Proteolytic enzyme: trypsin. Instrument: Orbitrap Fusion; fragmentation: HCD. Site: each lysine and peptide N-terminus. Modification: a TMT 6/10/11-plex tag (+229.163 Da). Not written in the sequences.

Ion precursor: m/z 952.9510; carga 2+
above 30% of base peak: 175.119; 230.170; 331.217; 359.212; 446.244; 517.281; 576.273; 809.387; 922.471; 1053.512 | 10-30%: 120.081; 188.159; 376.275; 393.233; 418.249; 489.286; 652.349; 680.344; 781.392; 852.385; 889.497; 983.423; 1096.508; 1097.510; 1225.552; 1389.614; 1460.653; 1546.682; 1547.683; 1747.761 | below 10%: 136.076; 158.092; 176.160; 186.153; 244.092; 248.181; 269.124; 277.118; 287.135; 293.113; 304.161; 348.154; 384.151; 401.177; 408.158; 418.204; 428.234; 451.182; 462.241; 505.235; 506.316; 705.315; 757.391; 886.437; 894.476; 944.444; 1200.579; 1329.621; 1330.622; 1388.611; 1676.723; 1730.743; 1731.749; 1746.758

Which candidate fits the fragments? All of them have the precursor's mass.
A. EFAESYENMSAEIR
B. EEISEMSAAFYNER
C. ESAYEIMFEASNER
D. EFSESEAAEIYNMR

C fits best.

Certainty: 99%
Assignments:
175.12 → y1
304.16 → y2
418.20 → y3
505.24 → y4
576.27 → y5
705.32 → y6
852.39 → y7
983.42 → y8
1096.51 → y9
1225.55 → y10
1388.61 → y11
1546.68 → y13
359.21 → b1
446.24 → b2
517.28 → b3
680.34 → b4
809.39 → b5
922.47 → b6
1053.51 → b7
1200.58 → b8
1329.62 → b9
158.09 → y1-NH3
287.14 → y2-NH3
401.18 → y3-NH3
428.23 → b2-H2O
331.22 → a1
418.25 → a2
489.29 → a3
652.35 → a4
781.39 → a5
894.48 → a6
244.09 → NE internal
277.12 → FE internal
293.11 → YE internal
348.15 → FEA internal
408.16 → MFE internal
451.18 → SAYE internal
120.08 → imm. F
136.08 → imm. Y
230.17 → cleaved tag
1097.51 → y9 iso1
1330.62 → b9 iso1
1389.61 → y11 iso1
1547.68 → y13 iso1